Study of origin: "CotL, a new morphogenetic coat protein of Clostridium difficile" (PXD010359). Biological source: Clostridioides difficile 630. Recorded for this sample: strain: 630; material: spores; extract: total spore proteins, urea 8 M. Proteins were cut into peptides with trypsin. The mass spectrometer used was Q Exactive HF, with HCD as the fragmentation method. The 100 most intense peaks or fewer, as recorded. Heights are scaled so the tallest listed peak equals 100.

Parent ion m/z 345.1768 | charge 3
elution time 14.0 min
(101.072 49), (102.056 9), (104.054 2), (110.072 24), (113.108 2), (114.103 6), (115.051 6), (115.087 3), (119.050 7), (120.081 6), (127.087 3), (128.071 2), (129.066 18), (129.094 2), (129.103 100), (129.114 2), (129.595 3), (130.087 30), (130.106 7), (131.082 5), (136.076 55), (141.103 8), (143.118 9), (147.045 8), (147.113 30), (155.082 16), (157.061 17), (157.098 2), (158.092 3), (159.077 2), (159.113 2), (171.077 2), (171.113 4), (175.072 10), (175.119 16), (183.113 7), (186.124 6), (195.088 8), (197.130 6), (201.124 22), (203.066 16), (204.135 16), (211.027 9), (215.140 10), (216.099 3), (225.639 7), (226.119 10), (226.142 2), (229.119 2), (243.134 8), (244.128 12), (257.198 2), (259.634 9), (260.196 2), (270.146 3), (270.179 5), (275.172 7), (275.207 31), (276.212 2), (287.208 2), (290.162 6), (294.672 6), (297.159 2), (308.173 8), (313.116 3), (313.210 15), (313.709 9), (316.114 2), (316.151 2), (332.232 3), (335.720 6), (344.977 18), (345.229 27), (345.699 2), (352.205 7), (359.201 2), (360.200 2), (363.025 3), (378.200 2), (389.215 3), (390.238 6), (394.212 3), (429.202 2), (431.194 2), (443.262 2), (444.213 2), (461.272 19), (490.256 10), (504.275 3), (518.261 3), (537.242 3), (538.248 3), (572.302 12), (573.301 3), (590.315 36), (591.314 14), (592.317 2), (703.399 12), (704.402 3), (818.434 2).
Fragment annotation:
- 129.103: y1-H2O
- 101.072: a2
- 590.315: y5
- 275.207: y2
- 147.113: y1
- 130.087: y1-NH3
- 461.272: y4
- 129.066: b2
- 591.314: y5 13C
- 703.399: y6
- 572.302: y5-H2O
- 102.056: imm. E
- 352.205: y6(2+)
- 390.238: y3
- 704.402: y6 13C
- 216.099: b3
- 573.301: y5-H2O 13C
- 313.116: b4-H2O
- 129.595: y2-NH3(2+)
- 592.317: y5 13C2
- 257.198: y2-H2O
- 276.212: y2 13C
- 429.202: internal DIEA
- 444.213: b5
- 316.114: internal EAD
- 443.262: y4-H2O
- 818.434: y7
- 316.151: internal SDI
ID: GASDIEADKK (confidence 99%)
PTMs: none
Molecular formula: C42H72N12O18
Calculated monoisotopic mass: 1032.5088 Da
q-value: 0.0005
Source protein: Phosphoglucomutase (pgm, Q186D0)
Protein positions: 540-549
Observed mass: 1032.509 Da
Order not shown by the fragments: G1-A2